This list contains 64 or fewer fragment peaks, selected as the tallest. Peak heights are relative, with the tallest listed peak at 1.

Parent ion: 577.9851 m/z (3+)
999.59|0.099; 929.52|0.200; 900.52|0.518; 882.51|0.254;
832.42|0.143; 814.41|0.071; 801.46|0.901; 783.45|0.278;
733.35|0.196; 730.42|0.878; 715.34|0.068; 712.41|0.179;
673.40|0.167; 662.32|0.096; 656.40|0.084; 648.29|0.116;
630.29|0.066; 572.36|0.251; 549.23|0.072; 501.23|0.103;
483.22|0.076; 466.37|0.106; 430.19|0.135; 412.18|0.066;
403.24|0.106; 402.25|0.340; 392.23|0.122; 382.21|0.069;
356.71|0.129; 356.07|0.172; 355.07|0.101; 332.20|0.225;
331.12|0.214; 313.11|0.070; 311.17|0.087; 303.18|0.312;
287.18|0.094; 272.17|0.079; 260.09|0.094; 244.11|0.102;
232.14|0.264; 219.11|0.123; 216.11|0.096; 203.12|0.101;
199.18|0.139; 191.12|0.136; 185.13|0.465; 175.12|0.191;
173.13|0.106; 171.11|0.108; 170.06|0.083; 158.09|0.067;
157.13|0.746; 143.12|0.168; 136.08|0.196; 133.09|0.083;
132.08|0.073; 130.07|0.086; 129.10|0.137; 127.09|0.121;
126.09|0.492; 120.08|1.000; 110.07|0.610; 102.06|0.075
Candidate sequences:
1. ALFASGDAVVAGTK[Acetyl]VAGR, probability 0.99
Modifications: acetylation on K14
Chemical formula: C76H126N22O24
Calculated monoisotopic mass: 1730.9315 Da
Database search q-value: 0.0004
Species: Streptomyces coelicolor
Order not shown by the fragments: A1-L2, A4-D7
Assigned peaks:
- y1, 175.12
- y2, 232.14
- y3, 303.18
- y4, 402.25
- y5, 572.36
- y6, 673.40
- y7, 730.42
- y8, 801.46
- y9, 900.52
- y10, 999.59
- b2, 185.13
- b3, 332.20
- b7, 662.32
- b8, 733.35
- b9, 832.42
- y1-NH3, 158.09
- y7-H2O, 712.41
- y7-H2O++, 356.71
- y8-H2O, 783.45
- y8-H2O++, 392.23
- y9-H2O, 882.51
- b8-H2O, 715.34
- b9-H2O, 814.41
- a2, 157.13
- int. AV, 171.11
- int. FA-CO, 191.12
- int. FA, 219.11
- int. SGD, 260.09
- int. ASGD, 331.12
- imm(F), 120.08
- imm(K(ac)-NH3), 126.09
- imm(K(ac)), 143.12

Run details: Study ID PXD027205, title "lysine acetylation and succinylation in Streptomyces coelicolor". The origin of the sample is Streptomyces coelicolor. Sample conditions: strain: M145; material: mycelium cells; medium: TSB with 50 mM glucose; time: log phase, 2 days. Protein digestion was performed with trypsin. Fragmentation by HCD; spectra measured on Q Exactive HF-X.